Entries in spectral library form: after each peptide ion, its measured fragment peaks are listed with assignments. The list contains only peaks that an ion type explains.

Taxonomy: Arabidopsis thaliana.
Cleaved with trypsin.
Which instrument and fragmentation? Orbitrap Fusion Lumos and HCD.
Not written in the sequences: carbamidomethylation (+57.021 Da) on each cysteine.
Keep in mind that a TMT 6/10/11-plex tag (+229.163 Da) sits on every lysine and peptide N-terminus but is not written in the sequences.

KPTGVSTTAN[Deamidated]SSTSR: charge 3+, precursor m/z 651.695
175.119	17	y(1)
230.170	58	tag ion
294.218	22	b(1)^2
421.779	18	b(4)^2
471.314	13	b(5)^2
514.829	20	b(6)^2
537.263	100	y(5)
556.346	12	b(7)-H2O^2
565.353	16	b(7)^2
587.429	24	b(1)
606.873	12	b(8)-H2O^2
615.878	12	b(8)^2
645.690	14	p-H2O^3
708.910	24	b(10)^2
723.326	17	y(7)
824.375	12	y(8)
1012.456	20	y(10)
1366.640	27	y(14)
Est. probability: 99%

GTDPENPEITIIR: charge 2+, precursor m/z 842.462
175.119	13	y(1)
230.170	42	tag ion
287.192	7	b(1)
503.267	81	b(3)
615.419	6	y(5)
729.362	7	b(5)
833.453	6	p-H2O^2
955.560	11	y(8)
1069.501	9	b(8)
1181.654	100	y(10)
1265.618	5	b(10)-H2O
1283.631	6	b(10)
Est. probability: 99%

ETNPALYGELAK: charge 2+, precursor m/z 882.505
230.171	100	tag ion
300.156	17	int GEL
331.219	14	a(1)
359.214	45	b(1)
376.277	65	y(1)
432.267	11	a(2)
447.314	35	y(2)
460.262	25	b(2)
546.311	26	a(3)
560.399	19	y(3)
574.306	85	b(3)
671.359	13	b(4)
714.403	12	a(5)
742.397	49	b(5)
746.464	53	y(5)
855.481	57	b(6)
873.499	19	p-H2O^2
873.994	44	p-NH3^2
909.529	65	y(6)
1018.545	31	b(7)
1022.613	33	y(7)
1093.648	15	y(8)
1190.704	84	y(9)
1204.608	25	b(9)
1304.751	14	y(10)
1317.697	11	b(10)
1388.733	11	b(11)
1405.791	22	y(11)
Est. probability: 99%

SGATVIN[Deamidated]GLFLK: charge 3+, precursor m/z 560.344
120.081	27	imm. F
230.171	10	tag ion
233.165	13	int LF-CO
261.160	5	int LF
286.140	12	int IN[Deamidated]G
376.277	74	y(1)
445.262	10	b(3)
489.361	84	y(2)
528.299	21	b(4)-H2O
546.309	55	b(4)
617.382	17	a(5)
627.367	13	b(5)-H2O
636.429	77	y(3)
645.378	100	b(5)
749.513	9	y(4)
758.463	33	b(6)
806.535	10	y(5)
873.489	8	b(7)
902.515	5	a(8)
921.562	33	y(6)
930.511	49	b(8)
1025.584	4	b(9)-H2O
1043.594	13	b(9)
Est. probability: 99%